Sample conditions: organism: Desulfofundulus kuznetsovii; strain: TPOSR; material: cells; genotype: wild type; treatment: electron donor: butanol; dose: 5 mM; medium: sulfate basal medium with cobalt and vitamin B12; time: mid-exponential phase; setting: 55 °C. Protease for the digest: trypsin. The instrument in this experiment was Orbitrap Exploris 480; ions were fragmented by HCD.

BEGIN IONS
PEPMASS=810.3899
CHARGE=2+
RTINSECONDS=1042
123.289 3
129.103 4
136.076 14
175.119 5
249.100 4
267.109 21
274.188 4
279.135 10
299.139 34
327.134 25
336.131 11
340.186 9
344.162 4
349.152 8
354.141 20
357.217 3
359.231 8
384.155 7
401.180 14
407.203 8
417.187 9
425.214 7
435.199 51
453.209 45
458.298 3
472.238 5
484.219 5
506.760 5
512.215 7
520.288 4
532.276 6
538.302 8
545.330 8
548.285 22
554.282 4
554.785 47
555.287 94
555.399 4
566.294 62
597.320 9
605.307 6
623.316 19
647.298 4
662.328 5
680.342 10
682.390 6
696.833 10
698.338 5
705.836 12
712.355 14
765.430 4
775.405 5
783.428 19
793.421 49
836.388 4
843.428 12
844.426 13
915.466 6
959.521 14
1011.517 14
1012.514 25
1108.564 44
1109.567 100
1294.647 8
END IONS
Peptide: YYGQPPAPVDEEVR
Confidence in the match: 0.99
Mods: none | Molecular formula: C73H106N18O24 | Explained intensity: 24% | Cleavages seen: 9 of 13 | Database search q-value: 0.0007 | Observed mass: 1618.765 Da | Residues whose order the peaks leave open: P6-A7, P8-V9
Fragment annotation: 136.076 (immonium Y), 175.119 (y1+), 274.188 (y2+), 299.139 (a2+), 327.134 (b2+), 349.152 (internal YGQ), 384.155 (b3+), 484.219 (a4+), 512.215 (b4+), 532.276 (y4+), 554.785 (y10++), 647.298 (y5+), 843.428 (y7+), 844.426 (y7+ isotope), 1011.517 (y9+), 1108.564 (y10+)